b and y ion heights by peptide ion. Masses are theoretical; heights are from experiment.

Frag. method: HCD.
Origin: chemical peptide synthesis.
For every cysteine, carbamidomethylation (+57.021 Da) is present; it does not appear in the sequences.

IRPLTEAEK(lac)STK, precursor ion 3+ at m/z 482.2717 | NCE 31
147.113 31 y(1)
248.160 8 y(2)
270.192 9 b(2)
291.192 8 b(5)++
332.679 3 y(5)++
335.193 15 y(3)
368.198 13 y(6)++
391.232 5 b(7)++
432.719 35 y(7)++
480.329 20 b(4)
483.243 100 y(8)++
535.309 19 y(4)
555.811 1 b(9)++
581.377 12 b(5)
588.311 1 y(10)++
664.351 16 y(5)
666.362 4 y(11)++
710.420 17 b(6)
735.388 23 y(6)
781.457 4 b(7)
864.431 16 y(7)
910.499 1 b(8)
965.479 1 y(8)

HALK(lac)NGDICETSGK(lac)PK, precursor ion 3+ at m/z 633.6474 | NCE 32
147.113 79 y(1)
209.103 45 b(2)
244.166 89 y(2)
261.655 11 b(4)++
318.677 27 b(5)++
322.187 17 b(3)
347.188 21 b(6)++
404.701 18 b(7)++
444.282 25 y(3)
461.243 9 b(8)++
489.732 2 y(8)++
501.303 32 y(4)
522.303 34 b(4)
636.346 5 b(5)
689.383 56 y(6)
693.368 39 b(6)
808.395 100 b(7)
818.425 30 y(7)
845.919 5 y(14)++
876.915 22 b(15)++
921.479 56 b(8)
978.456 12 y(8)
1081.510 6 b(9)
1210.552 4 b(10)

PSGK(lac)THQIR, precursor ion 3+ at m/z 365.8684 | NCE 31
175.119 74 y(1)
185.092 6 b(2)
221.618 1 b(4)++
242.114 1 b(3)
277.164 6 y(4)++
288.203 15 y(2)
327.688 8 y(5)++
340.672 1 b(6)++
404.701 1 b(7)++
416.262 43 y(3)
427.746 10 y(6)++
442.230 1 b(4)
456.257 28 y(7)++
499.773 100 y(8)++
553.320 19 y(4)
654.368 23 y(5)
680.336 1 b(6)
854.484 1 y(6)
911.506 1 y(7)

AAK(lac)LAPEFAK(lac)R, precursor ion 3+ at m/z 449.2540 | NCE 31
143.081 6 b(2)
175.119 33 y(1)
188.121 1 y(2)++
223.640 6 y(3)++
264.163 1 b(5)++
297.174 12 y(4)++
312.689 3 b(6)++
343.198 59 b(3)
375.235 25 y(2)
377.211 1 b(7)++
410.222 31 y(6)++
445.740 1 y(7)++
446.272 68 y(3)
450.745 1 b(8)++
456.282 35 b(4)
527.319 43 b(5)
586.322 1 b(10)++
593.341 100 y(4)
624.372 7 b(6)
722.383 27 y(5)
753.414 4 b(7)
819.436 9 y(6)
890.473 2 y(7)

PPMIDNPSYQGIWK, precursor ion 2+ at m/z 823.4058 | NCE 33
147.113 100 y(1)
195.113 16 b(2)
326.153 36 b(3)
333.192 91 y(2)
439.237 36 b(4)
446.276 28 y(3)
503.298 22 y(4)
554.264 38 b(5)
631.356 36 y(5)
668.307 66 b(6)
852.392 26 b(8)
978.504 24 y(8)
1015.455 26 b(9)
1200.535 29 b(11)
1207.574 24 y(10)

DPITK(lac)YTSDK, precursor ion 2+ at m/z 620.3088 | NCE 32
147.113 22 y(1)
213.087 52 b(2)
262.140 12 y(2)
326.171 27 b(3)
349.172 22 y(3)
407.203 4 y(6)++
427.219 10 b(4)
446.227 3 b(7)++
450.219 32 y(4)
457.727 3 y(7)++
514.269 4 y(8)++
562.795 32 y(9)++
613.283 38 y(5)
627.335 5 b(5)
813.399 32 y(6)
891.446 1 b(7)
914.447 100 y(7)
978.478 1 b(8)
1027.531 21 y(8)
1093.505 1 b(9)
1124.583 1 y(9)

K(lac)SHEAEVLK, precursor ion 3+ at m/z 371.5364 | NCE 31
147.113 100 y(1)
180.136 4 y(3)++
213.111 18 b(3)++
244.658 1 y(4)++
260.197 52 y(2)
277.632 31 b(4)++
280.176 2 y(5)++
288.155 3 b(2)
313.151 27 b(5)++
359.265 26 y(3)
377.672 27 b(6)++
413.227 29 y(7)++
425.214 41 b(3)
427.206 10 b(7)++
456.743 81 y(8)++
483.748 1 b(8)++
488.308 27 y(4)
554.257 26 b(4)
559.345 26 y(5)
625.294 22 b(5)
688.388 23 y(6)
754.337 60 b(6)
853.405 33 b(7)
912.479 2 y(8)

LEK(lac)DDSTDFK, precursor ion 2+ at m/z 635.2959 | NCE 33
147.113 22 y(1)
243.134 28 b(2)
294.181 67 y(2)
409.208 18 y(3)
443.250 12 b(3)
510.256 11 y(4)
514.233 19 y(8)++
558.277 2 b(4)
578.754 3 y(9)++
597.288 35 y(5)
673.304 4 b(5)
712.315 35 y(6)
827.342 91 y(7)
976.411 2 b(8)
1027.458 100 y(8)
1156.500 32 y(9)